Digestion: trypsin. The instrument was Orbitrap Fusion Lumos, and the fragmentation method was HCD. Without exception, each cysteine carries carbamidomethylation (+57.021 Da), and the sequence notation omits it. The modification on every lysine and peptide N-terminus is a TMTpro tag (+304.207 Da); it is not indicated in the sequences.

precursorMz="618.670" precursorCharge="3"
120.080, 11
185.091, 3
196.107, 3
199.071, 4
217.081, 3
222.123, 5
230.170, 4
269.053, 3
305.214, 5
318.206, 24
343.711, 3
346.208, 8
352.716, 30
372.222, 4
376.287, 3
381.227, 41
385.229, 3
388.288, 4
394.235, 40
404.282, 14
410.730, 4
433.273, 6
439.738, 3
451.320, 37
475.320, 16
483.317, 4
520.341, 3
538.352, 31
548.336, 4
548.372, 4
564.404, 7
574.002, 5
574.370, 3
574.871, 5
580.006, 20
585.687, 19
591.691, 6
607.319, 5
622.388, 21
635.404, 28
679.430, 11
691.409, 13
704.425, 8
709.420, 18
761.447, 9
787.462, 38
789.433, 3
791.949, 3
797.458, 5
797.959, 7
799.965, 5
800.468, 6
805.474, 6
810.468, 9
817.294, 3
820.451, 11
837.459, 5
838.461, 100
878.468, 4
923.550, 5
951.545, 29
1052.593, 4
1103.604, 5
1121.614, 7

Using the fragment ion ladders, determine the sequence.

Precursor m/z 618.670, charge 3+, neutral mass 1852.988 Da.

Series: y; read from: C-terminus; start: water plus a proton (19.018):
y1 451.320: +432.302 = K(+304.21)
y2 538.352: +87.032 = S
y3 635.404: +97.052 = P
Last y ion to MH+: 1218.59 = an open gap

The b series goes from the N-terminus, and its starting value is a proton (1.007):
b1 404.282: +403.275 = V with the terminal +304.21
b2 475.320: +71.038 = A
b3 622.388: +147.068 = F
b4 709.420: +87.032 = S
b5 838.461: +129.041 = E
b6 951.545: +113.084 = L/I
b7 1052.593: +101.048 = T

Across the two ladders, b 1052.593 to the complement of y 635.404: 167.01 = S(+79.97)

The peptide comes out as VAFSEITS[Phospho]PSK, calculated mass 1852.983 Da. Note that the steps do not separate L from I.

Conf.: 99%
Interpreted peaks:
ion	m/z
b5	838.461
y1	451.320
y2	538.352
y4-98^2	352.716
b6	951.545
y3	635.404
y3^2	318.206
b3	622.388
b4	709.420
b2	475.320
b1	404.282
b4-18	691.409
b5-18	820.451
F immonium	120.080
a5	810.468
y4-98	704.425
b8-98	1121.614
y5-98	805.474
a6	923.550
intact tag	305.214
internal-SE-18	199.071
b7	1052.593
internal-SE	217.081
y2-18	520.341
internal-TS[Phospho]	269.053
internal-PS	185.091
a1	376.287